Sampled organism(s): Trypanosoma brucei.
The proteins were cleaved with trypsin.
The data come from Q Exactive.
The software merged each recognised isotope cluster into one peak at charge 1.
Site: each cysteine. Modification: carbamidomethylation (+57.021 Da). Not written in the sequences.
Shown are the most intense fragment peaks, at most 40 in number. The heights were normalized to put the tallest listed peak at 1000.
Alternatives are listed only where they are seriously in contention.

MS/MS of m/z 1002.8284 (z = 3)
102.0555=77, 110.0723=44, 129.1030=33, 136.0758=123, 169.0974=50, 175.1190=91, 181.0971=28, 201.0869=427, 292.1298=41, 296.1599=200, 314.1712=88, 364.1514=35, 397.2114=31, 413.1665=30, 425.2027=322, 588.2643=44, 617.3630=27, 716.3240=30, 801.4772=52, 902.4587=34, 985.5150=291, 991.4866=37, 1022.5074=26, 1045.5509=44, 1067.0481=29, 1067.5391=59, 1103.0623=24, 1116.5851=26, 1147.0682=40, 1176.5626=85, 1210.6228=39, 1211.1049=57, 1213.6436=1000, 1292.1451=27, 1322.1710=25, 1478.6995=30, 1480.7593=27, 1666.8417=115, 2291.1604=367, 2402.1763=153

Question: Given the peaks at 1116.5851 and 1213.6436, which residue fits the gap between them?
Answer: Gap 97.0585: proline (P), residue mass 97.0528.

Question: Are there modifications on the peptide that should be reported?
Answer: Yes. To report: cyclisation to pyroglutamate on the N-terminus.

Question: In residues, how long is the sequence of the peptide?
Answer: The peptide has 27 residues.

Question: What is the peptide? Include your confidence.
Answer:
1. (pyro)-QIAEYQSALESHPENIPAEDALEVITR - confident

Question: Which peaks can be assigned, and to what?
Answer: 1213.6436 (y11), 201.0869 (int. AE), 2291.1604 (y21), 425.2027 (b4), 296.1599 (b3), 2402.1763 (y22-NH3), 136.0758 (imm Y), 1666.8417 (y15), 175.1190 (y1), 314.1712 (int. IAE), 102.0555 (imm E), 801.4772 (y7), 169.0974 (int. PA), 110.0723 (imm H), 588.2643 (b5), 1045.5509 (y9), 292.1298 (int. YQ), 364.1514 (int. AEY), 902.4587 (y16++), 716.3240 (b6), 413.1665 (int. PAED), 1067.0481 (y19++), 617.3630 (y5), 1116.5851 (y10)

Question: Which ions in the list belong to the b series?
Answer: b3, b4, b5 and b6.

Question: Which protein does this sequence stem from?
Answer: Uncharacterized protein (Tb09.211.2700, Q38DN4), residues 50 to 76.

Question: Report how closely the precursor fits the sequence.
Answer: m/z (calc) = 1002.8279; error = +0.5 ppm.